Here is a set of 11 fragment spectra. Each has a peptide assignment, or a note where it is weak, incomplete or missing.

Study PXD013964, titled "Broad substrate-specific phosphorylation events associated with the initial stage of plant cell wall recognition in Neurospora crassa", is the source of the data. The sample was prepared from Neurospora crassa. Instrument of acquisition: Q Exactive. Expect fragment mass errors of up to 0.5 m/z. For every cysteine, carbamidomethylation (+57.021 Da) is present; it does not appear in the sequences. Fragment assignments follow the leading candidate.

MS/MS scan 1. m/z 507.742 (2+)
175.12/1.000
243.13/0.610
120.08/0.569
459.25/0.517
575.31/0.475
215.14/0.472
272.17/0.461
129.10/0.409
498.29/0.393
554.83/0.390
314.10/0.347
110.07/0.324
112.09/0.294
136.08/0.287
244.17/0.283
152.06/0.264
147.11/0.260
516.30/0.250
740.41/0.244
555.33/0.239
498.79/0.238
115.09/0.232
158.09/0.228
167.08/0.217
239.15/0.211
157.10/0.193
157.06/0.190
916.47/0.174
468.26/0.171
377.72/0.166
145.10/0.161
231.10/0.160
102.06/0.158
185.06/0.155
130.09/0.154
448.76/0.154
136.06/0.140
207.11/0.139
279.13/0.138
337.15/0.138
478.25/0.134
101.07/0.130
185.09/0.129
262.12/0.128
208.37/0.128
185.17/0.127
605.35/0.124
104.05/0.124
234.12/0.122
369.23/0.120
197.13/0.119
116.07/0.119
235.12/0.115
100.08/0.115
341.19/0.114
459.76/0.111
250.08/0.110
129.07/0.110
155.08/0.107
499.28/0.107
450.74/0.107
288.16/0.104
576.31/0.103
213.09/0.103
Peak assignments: y1 +R = 175.12, y3 +PP = 369.23, y4 +E = 498.29, y5 +G = 555.33, y1-H2O = 157.10, y1-NH3 = 158.09, y2 or a2 = 272.17, p-H2O++ = 498.79
Peptide candidates:
1. WLCGEPPR (90%)

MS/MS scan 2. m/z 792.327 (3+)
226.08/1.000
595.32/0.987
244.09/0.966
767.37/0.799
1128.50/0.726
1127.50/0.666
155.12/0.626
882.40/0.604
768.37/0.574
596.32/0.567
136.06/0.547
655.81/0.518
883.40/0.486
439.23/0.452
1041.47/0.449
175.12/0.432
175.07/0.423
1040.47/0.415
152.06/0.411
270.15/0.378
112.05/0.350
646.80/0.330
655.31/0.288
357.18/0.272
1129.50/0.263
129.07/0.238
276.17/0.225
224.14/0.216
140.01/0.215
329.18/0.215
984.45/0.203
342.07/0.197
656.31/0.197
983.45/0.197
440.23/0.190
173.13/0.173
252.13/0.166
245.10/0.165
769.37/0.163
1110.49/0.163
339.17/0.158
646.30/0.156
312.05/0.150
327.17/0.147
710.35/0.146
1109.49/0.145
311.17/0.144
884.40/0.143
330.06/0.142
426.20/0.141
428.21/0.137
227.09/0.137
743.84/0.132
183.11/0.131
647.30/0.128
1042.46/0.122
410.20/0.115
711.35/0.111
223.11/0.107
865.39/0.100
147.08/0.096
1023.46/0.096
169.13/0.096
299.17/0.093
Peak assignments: y1 +R = 175.12, y2 +S(+79.97) = 342.07, y3 +P = 439.23, y4 +R = 595.32, y6 +MR = 882.40, b2 +PG = 155.12, b3 +A = 226.08, b4 +M = 357.18, y2-H3PO4 = 244.09, y5-H3PO4++ = 327.17, y6-NH3 = 865.39, b4-H2O = 339.17, a4 = 329.18, a5 = 426.20, b17+++ or b18-H3PO4+++ = 646.30
Peptide candidates:
1. PGAMPGPIS(+79.97)M(+15.99)TNDQMRRPS(+79.97)R (50%)
2. PGAMPGPISM(+15.99)T(+79.97)NDQMRRPS(+79.97)R (25%)
3. PGAMPGPIS(+79.97)M(+15.99)T(+79.97)NDQMRRPSR (10%)
4. other (15%)

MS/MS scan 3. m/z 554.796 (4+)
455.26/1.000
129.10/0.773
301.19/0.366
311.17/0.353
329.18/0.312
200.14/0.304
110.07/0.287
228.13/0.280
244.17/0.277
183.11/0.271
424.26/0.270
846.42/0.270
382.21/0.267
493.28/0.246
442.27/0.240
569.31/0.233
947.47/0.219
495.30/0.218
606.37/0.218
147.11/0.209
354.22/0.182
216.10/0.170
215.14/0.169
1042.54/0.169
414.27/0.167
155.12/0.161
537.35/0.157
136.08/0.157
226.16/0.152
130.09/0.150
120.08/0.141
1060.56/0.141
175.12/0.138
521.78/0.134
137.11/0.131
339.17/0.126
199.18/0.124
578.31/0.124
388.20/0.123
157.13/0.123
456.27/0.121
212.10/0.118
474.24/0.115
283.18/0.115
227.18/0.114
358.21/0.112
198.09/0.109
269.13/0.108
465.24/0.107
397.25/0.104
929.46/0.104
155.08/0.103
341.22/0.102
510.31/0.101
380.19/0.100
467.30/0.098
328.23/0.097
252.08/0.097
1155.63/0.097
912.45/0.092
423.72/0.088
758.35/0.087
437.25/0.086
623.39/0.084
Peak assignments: y1 +K = 147.11, y3 +LH = 397.25, y3++ = 199.18, y4 +L = 510.31, y5 +L = 623.39, y7++ +GM(+15.99) = 414.27, b2 +QV = 228.13, y1-H2O = 129.10, y5-NH3 = 606.37, a2 = 200.14, immonium H = 110.07
Peptide candidates:
1. QVAKEAIAVAPET(+79.97)GM(+15.99)LLLHK selected as M+1 (40%)
2. VQAKEAIAVAPET(+79.97)GM(+15.99)LLLHK selected as M+1 (30%)
3. Q(+0.98)VAKEAIAVAPET(+79.97)GM(+15.99)LLLHK (20%)

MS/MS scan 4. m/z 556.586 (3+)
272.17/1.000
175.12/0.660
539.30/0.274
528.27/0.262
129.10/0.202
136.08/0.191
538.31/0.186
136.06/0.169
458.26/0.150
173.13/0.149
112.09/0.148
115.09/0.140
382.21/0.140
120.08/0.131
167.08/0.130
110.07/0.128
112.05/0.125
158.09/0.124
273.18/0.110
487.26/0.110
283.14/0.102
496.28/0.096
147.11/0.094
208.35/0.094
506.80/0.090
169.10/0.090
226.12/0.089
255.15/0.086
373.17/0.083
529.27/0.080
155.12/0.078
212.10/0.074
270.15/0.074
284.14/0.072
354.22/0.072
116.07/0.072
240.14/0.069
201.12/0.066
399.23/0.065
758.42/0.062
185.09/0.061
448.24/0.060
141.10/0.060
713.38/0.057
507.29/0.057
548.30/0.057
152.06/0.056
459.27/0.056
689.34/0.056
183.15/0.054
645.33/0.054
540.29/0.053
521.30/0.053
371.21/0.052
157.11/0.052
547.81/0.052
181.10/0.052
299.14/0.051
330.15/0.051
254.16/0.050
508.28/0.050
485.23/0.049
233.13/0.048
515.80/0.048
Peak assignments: no assignments
Peptide candidates: no confident match

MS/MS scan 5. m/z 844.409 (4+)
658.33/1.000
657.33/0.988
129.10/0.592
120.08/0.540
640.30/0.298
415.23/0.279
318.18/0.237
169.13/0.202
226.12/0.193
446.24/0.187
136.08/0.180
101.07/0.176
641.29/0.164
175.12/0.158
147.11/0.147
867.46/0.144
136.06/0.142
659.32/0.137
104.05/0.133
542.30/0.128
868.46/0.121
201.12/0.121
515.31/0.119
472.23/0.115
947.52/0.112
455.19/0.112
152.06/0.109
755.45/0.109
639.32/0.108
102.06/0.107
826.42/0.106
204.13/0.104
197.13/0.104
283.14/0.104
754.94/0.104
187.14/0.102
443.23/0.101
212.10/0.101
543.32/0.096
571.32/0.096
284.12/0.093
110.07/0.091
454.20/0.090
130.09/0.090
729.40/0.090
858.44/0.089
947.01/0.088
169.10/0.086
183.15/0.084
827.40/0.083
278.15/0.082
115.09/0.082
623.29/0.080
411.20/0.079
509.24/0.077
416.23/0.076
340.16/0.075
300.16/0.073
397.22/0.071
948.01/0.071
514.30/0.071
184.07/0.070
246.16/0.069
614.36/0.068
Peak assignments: no assignments
Peptide candidates: unidentified

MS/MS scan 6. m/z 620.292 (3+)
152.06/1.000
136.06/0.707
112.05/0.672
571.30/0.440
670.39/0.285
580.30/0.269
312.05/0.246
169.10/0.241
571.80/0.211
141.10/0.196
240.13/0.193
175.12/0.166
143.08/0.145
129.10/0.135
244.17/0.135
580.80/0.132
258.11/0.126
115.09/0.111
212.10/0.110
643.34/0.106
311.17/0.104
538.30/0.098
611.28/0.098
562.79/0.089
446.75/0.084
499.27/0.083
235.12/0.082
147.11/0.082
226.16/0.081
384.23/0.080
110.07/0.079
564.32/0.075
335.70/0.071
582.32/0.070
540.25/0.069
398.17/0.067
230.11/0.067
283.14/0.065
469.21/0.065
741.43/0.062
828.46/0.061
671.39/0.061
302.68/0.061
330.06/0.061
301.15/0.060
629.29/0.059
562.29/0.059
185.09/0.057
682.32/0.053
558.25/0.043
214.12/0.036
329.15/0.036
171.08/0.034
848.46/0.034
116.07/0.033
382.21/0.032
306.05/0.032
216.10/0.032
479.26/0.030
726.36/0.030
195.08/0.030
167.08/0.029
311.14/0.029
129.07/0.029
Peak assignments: y1 +R = 175.12, y3++ +MT(+79.97) = 244.17, y4 +A = 558.25, y5 +A = 629.29, y7 +AQ = 828.46, y10++ +ANM(+15.99) = 580.80, b2++ +QR = 143.08, y2-H3PO4 = 258.11, y3-H2O = 469.21, y3-H3PO4++ = 195.08, y4-H2O = 540.25, y5-H2O = 611.28, y11-H3PO4++ = 582.32, b4-NH3 = 580.30, a5 = 670.39
Peptide candidates:
1. QRRRTANM(+15.99)AQAAMT(+79.97)R selected as M+1 (90%)
2. QRRRTAN(+0.98)M(+15.99)AQAAMT(+79.97)R (5%)

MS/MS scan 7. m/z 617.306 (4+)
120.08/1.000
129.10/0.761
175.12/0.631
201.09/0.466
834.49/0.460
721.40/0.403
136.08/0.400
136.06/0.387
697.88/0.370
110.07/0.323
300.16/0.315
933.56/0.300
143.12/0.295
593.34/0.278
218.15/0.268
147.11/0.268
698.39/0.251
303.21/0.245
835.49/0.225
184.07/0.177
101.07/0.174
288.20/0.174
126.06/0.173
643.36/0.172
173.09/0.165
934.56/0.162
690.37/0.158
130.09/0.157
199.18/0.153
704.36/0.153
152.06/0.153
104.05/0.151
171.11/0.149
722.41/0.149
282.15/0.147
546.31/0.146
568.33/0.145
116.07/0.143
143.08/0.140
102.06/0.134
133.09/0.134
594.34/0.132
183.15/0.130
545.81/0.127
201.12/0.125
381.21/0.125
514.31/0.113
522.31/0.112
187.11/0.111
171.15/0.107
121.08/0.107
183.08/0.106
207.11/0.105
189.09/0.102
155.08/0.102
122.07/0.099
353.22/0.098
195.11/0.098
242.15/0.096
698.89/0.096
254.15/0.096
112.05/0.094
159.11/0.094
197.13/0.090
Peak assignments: no assignments
Peptide candidates: not identified

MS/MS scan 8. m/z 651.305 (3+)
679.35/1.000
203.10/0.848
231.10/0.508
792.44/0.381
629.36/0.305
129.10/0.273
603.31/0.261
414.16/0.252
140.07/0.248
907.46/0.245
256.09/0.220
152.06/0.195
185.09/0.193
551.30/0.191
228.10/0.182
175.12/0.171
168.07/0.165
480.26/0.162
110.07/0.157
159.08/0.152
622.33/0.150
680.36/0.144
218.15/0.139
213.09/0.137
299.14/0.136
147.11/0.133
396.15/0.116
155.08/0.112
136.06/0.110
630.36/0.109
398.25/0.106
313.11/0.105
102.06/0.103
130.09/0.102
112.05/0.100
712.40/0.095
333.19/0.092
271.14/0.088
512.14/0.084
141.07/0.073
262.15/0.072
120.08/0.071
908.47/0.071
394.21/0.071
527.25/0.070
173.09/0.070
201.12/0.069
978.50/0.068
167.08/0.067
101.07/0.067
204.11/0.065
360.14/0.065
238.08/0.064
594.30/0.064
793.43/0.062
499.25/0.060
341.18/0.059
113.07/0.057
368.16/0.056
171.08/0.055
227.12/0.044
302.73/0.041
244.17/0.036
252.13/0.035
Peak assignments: y1 +K = 147.11, y2 +A = 218.15, y3++ +M = 175.12, y4 +M = 480.26, y5 +A = 551.30, y6 +E = 680.36, b5 = 629.36, y1-H2O = 129.10, y2-NH3 = 201.12, b4-H2O = 512.14, a1 = 101.07, b5 13C = 630.36
Peptide candidates:
1. KS(+79.97)SM(+15.99)VKRMDIEAMMAK (60%)
2. KSS(+79.97)M(+15.99)VKRMDIEAMMAK (20%)
3. KS(+79.97)SMVKRM(+15.99)DIEAMMAK (10%)

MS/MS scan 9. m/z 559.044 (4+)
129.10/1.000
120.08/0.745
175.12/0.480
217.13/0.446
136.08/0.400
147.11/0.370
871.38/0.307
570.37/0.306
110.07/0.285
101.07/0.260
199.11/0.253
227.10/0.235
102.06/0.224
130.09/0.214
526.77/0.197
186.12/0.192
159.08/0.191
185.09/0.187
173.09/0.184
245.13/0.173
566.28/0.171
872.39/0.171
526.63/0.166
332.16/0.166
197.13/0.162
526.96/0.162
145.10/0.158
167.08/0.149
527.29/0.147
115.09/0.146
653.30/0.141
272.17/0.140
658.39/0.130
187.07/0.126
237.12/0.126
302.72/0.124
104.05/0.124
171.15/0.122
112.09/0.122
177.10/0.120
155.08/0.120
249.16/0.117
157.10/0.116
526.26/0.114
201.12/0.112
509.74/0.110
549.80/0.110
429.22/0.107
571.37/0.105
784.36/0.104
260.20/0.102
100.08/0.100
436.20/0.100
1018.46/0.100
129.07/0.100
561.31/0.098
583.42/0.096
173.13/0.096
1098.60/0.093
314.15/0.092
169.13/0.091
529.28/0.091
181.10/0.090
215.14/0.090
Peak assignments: no assignments
Peptide candidates: not identified

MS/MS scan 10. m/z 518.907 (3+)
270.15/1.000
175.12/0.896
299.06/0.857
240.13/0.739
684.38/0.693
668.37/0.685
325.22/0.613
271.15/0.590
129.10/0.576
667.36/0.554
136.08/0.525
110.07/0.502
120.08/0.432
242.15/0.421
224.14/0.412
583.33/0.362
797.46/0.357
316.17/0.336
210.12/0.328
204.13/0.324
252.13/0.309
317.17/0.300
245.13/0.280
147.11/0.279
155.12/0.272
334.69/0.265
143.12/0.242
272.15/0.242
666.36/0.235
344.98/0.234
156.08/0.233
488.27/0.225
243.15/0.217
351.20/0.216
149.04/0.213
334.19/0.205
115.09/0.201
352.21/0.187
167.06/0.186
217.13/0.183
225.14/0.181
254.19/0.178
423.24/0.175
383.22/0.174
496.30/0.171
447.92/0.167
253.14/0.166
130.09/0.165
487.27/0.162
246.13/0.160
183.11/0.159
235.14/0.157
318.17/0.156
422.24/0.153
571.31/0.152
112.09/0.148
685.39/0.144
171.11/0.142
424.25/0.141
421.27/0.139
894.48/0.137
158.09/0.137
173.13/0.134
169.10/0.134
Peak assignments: no assignments
Peptide candidates: none found

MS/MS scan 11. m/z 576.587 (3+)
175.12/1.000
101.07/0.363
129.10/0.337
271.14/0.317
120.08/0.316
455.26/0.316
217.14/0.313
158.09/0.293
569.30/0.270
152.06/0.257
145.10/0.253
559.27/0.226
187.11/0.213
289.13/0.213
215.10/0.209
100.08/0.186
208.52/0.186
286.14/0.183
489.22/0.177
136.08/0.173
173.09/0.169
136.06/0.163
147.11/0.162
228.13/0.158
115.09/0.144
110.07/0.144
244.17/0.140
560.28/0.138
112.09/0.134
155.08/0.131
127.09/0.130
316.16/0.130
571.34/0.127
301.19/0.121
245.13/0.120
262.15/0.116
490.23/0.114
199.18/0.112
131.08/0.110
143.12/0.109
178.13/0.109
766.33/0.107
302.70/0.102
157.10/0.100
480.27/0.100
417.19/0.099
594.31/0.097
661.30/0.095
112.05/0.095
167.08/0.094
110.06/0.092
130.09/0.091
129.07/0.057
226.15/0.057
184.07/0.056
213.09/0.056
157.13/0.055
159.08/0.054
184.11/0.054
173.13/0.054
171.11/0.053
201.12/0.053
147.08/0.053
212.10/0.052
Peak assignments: no assignments
Peptide candidates: none found